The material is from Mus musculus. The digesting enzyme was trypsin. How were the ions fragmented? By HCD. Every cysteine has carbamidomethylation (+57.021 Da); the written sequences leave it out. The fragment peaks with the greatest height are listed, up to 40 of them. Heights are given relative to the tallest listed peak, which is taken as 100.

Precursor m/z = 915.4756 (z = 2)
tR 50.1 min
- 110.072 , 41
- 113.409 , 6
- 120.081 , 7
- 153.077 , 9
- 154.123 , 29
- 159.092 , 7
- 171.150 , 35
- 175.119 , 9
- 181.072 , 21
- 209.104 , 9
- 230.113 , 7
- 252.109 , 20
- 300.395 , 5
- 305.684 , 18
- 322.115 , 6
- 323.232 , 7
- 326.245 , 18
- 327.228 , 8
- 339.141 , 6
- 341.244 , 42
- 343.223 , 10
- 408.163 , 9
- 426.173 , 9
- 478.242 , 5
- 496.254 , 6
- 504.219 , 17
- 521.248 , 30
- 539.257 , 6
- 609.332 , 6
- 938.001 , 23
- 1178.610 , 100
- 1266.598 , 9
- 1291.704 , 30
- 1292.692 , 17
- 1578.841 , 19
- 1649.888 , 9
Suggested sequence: (+43.01)-HASSILPITEFSDITR
Confidence: low
Observed mass: 1828.937 Da
Identified fragments:
- 110.072 , 41 (immonium H)
- 113.409 , 6 (?)
- 120.081 , 7 (immonium F)
- 153.077 , 9 (a1)
- 154.123 , 29 (?)
- 159.092 , 7 (?)
- 171.150 , 35 (?)
- 175.119 , 9 (y1)
- 181.072 , 21 (b1)
- 209.104 , 9 (?)
- 230.113 , 7 (?)
- 252.109 , 20 (b2)
- 300.395 , 5 (?)
- 305.684 , 18 (?)
- 322.115 , 6 (?)
- 323.232 , 7 (?)
- 326.245 , 18 (?)
- 327.228 , 8 (?)
- 339.141 , 6 (b3)
- 341.244 , 42 (?)
- 343.223 , 10 (?)
- 408.163 , 9 (b4-H2O)
- 426.173 , 9 (b4)
- 478.242 , 5 (?)
- 496.254 , 6 (?)
- 504.219 , 17 (?)
- 521.248 , 30 (b5-H2O)
- 539.257 , 6 (b5)
- 609.332 , 6 (?)
- 938.001 , 23 (?)
- 1178.610 , 100 (y10)
- 1266.598 , 9 (?)
- 1291.704 , 30 (y11)
- 1292.692 , 17 (?)
- 1578.841 , 19 (y14)
- 1649.888 , 9 (y15)